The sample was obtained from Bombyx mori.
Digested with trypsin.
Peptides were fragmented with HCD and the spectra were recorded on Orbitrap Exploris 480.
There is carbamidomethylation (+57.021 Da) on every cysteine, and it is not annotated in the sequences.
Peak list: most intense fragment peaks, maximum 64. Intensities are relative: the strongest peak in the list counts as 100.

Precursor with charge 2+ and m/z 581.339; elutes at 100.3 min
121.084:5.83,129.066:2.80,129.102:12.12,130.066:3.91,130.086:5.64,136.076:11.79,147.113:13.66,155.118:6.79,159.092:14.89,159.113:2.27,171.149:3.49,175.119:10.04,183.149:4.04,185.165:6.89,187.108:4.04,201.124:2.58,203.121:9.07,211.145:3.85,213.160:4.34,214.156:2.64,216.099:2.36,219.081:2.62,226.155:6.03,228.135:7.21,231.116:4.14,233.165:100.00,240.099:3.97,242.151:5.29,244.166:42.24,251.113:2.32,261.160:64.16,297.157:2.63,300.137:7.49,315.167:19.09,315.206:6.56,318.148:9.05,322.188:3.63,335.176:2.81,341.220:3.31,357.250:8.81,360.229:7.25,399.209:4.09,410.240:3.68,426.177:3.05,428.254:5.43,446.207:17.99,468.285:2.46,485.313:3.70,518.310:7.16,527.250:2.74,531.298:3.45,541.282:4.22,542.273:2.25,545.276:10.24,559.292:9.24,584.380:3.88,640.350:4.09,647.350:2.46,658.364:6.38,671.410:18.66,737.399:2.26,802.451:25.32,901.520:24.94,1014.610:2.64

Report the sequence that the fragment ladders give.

The precursor ion at m/z 581.339 carries charge 2+, so its neutral mass is 1160.663 Da.

The y ions, taken from the C-terminus, build up from water plus a proton (19.018):
y1 147.113: +128.095 = K
y2 244.166: +97.053 = P
y3 357.250: +113.084 = L/I
y4 485.313: +128.063 = Q
y5 584.380: +99.067 = V
y6 671.410: +87.030 = S
y7 802.451: +131.041 = M
y8 901.520: +99.069 = V
y9 1014.610: +113.090 = L/I
How far from the last y ion to MH+? 147.06 = F

b series (read from the N-terminus; start 1.007, a proton):
b2 261.160: +260.153 = a gap that may be F + L/I (this step gives no order)
b3 360.229: +99.069 = V

The matching peptide is FLVMSVQIPK; 1160.663 Da is its calculated mass. These steps cannot tell L from I.

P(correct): 0.99
Annotated peaks:
233.165	a2
261.160	b2
244.166	y2
802.451	y7
901.520	y8
315.167	internal SVQ
671.410	y6
446.207	internal MSVQ
147.113	y1
129.102	y1-18
203.121	internal VM-28
318.148	internal VMS
357.250	y3
300.137	internal VMS-18
360.229	b3
228.135	internal VQ
185.165	internal LV-28
226.155	y2-18
130.086	y1-17
428.254	internal SVQI
242.151	internal QI
213.160	internal LV
231.116	internal VM
187.108	internal SV
183.149	internal IP-28
584.380	y5
211.145	internal IP
485.313	y4
341.220	internal VQI
1014.610	y9
214.156	internal QI-28
297.157	internal SVQ-18
219.081	internal MS
468.285	y4-17
159.113	internal SV-28